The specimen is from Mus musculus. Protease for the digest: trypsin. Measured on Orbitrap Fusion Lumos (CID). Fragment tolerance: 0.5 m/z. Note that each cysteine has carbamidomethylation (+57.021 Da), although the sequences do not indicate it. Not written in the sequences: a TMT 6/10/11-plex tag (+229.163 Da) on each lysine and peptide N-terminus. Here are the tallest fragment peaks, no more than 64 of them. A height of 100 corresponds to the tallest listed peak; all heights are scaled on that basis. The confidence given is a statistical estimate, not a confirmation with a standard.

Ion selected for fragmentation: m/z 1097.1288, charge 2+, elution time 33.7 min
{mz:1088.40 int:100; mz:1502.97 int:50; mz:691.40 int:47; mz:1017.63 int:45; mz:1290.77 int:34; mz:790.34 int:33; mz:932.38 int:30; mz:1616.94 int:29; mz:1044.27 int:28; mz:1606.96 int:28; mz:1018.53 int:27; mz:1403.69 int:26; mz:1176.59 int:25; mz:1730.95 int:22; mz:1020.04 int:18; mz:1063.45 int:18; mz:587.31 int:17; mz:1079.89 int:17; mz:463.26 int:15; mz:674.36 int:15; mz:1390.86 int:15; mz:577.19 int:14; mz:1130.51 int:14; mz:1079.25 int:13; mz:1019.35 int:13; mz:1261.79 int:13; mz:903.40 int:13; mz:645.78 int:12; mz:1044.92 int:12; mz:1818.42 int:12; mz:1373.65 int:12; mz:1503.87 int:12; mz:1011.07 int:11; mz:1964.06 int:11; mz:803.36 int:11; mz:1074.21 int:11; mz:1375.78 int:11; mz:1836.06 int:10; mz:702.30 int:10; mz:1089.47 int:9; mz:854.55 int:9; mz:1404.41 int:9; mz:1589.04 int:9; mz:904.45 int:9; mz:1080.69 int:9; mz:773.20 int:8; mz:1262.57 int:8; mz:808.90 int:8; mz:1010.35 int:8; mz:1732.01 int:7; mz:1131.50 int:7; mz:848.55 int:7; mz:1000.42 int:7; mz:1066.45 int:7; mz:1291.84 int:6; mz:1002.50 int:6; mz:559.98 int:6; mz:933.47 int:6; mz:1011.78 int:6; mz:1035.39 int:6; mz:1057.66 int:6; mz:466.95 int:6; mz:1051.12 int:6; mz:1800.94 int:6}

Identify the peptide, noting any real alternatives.
KSEEMLNIVNNSK
Confidence: 0.99

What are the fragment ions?
463.26 y(2) +SK; 577.19 y(3) +N; 691.40 y(4) +N; 790.34 y(5) +V; 903.40 y(6) +I; 1017.63 y(7) +N; 1130.51 y(8) +L; 1261.79 y(9) +M; 1390.86 y(10) +E; 1606.96 y(12) +SE; 587.31 b(1) +K; 674.36 b(2) +S; 803.36 b(3) +E; 932.38 b(4) +E; 1063.45 b(5) +M; 1176.59 b(6) +L; 1290.77 b(7) +N; 645.78 b(7)(2+); 1403.69 b(8) +I; 702.30 b(8)(2+); 1502.97 b(9) +V; 1616.94 b(10) +N; 808.90 b(10)(2+); 1730.95 b(11) +N; 773.20 y(5)-NH3; 1000.42 y(7)-NH3; 1373.65 y(10)-NH3; 1800.94 b(12)-NH3; 1035.39 a(5); 1375.78 a(8); 1088.40 precursor-H2O(2+); 933.47 b(4) iso1; 1018.53 y(7) iso1; 1131.50 y(8) iso1; 1291.84 b(7) iso1; 1503.87 b(9) iso1; 1732.01 b(11) iso1

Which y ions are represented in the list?
y2, y3, y4, y5, y6, y7, y8, y9, y10 and y12.